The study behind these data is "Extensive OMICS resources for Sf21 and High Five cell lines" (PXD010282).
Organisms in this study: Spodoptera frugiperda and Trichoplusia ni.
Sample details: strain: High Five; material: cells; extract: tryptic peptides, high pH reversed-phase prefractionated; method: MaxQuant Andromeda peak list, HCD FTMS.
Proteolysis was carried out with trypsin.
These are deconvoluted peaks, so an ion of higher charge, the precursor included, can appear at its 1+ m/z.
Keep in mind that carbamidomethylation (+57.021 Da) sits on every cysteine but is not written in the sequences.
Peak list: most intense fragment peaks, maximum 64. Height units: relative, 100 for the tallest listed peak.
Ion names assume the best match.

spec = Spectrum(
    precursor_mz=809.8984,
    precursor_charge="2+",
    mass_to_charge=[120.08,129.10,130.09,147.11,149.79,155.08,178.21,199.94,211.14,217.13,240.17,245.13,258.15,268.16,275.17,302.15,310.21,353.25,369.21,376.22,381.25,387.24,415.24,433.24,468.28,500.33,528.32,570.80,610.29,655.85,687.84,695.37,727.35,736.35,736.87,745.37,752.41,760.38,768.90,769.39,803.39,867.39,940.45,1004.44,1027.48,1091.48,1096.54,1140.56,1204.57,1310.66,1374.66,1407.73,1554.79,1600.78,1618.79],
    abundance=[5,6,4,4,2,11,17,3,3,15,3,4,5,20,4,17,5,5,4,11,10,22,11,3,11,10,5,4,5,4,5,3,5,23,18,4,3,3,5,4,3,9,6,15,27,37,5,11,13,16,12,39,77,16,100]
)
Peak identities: 147.11 y1 +K; 275.17 y2 +Q; 376.22 y3 +T; 610.29 y5 +SM[Oxidation]; 867.39 y7 +QE; 1004.44 y8 +H; 1091.48 y9 +S; 1204.57 y10 +L; 1374.66 y12 +GL; 687.84 y12++; 245.13 b2 +FP; 302.15 b3 +G; 415.24 b4 +L; 528.32 b5 +L; 752.41 b7 +SH; 1096.54 b10 +QES; 129.10 y1-H2O; 130.09 y1-NH3; 258.15 y2-NH3; 803.39 y7-CH4SO; 940.45 y8-CH4SO; 1027.48 y9-CH4SO; 1140.56 y10-CH4SO; 1407.73 y13-CH4SO; 727.35 y13-H2O++; 217.13 a2; 387.24 a4; 500.33 a5; 1618.79 p; 268.16 int PGL; 381.25 int PGLL; 468.28 int PGLLS; 120.08 Imm-F
Match: FPGLLSHQESM[Oxidation]TQK - 0.99
Monoisotopic mass: 1617.7821 Da; Mass error: +0.1 ppm; Intensity explained: 66%; Order not shown by the fragments: F1-P2, Q8-E9